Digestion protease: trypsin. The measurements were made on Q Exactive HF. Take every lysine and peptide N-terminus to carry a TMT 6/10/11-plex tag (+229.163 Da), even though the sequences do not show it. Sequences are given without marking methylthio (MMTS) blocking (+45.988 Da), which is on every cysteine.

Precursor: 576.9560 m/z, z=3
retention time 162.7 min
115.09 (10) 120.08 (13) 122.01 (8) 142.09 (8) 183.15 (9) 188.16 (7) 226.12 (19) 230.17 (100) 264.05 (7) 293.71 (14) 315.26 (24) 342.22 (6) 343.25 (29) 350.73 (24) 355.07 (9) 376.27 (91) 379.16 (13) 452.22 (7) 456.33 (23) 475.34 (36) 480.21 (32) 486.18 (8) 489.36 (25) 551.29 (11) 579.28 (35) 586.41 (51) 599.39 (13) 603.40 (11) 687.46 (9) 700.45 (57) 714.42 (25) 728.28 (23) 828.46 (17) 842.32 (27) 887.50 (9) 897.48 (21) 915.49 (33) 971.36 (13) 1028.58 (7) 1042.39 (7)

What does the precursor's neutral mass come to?
1727.846 Da. Working: subtract the proton mass 1.00728 from the m/z, then multiply by 3.

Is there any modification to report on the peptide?
No, none to report.

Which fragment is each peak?
376.27 = y(1); 489.36 = y(2); 586.41 = y(3); 293.71 = y(3) 2+; 687.46 = y(4); 379.16 = b(1); 480.21 = b(2); 579.28 = b(3); 728.28 = b(4); 842.32 = b(5); 971.36 = b(6); 1042.39 = b(7); 452.22 = a(2); 551.29 = a(3); 264.05 = internal CN; 230.17 = tag ion

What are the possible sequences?
CTVCNEATPIK
Confidence in the match: confident

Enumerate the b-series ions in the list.
b1, b2, b3, b4, b5, b6 and b7.